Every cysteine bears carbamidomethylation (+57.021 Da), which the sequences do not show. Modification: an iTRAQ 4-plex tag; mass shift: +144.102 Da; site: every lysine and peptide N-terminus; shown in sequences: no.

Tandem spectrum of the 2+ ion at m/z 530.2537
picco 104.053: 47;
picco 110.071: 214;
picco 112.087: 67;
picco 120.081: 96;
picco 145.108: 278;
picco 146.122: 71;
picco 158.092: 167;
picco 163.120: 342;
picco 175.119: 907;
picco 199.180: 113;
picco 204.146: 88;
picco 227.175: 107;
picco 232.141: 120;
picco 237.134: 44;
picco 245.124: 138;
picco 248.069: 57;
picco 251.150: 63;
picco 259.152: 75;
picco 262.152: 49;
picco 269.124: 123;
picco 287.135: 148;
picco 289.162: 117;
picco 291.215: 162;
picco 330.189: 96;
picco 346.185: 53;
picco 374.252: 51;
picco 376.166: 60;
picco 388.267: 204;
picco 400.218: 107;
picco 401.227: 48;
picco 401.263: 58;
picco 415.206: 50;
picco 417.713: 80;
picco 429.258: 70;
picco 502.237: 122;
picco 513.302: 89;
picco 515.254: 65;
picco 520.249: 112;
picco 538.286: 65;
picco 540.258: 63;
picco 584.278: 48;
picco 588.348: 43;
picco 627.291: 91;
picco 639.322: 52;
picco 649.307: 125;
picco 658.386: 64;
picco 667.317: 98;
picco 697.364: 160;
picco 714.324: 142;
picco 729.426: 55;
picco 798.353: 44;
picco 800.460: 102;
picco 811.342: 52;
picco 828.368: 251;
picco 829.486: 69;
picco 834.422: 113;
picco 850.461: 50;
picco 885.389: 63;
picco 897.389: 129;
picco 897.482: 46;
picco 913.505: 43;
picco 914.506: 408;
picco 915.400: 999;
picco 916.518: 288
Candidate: SNSSFMSR
Match confidence: near certain
Formula: C40[13C]3H70N13[15N]O15S
Calculated monoisotopic mass: 1058.4937 Da
Precursor mass error: -0.8 ppm
Matched intensity: 39%
Backbone bonds with an ion: 7 of 7
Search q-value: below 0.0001
Protein match: Extended synaptotagmin-1 (Esyt1, Q3U7R1)
Species: Mus musculus
Measured neutral mass: 1058.493 Da
Order taken from the database: none
Explained peaks:
y1: 175.119
cleaved tag: 145.108
y7: 828.368
y1-NH3: 158.092
y6: 714.324
y2-NH3: 245.124
b5-H2O: 649.307
b4-H2O: 502.237
b1: 232.141
b4: 520.249
b5: 667.317
imm. F: 120.081
y5: 627.291
a1: 204.146
imm. R-NH3: 112.087
y4: 540.258
b7: 885.389
y3-NH3: 376.166
b2: 346.185
a5: 639.322
y7-NH3: 811.342
b3-H2O: 415.206
y2: 262.152
imm. M: 104.053
b6: 798.353

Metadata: Taxon: Mus musculus. Sample details: material: sperm; itraq mix: Cmtm4 knockout and wild type. The protease here was trypsin. Analysis was carried out on Q Exactive.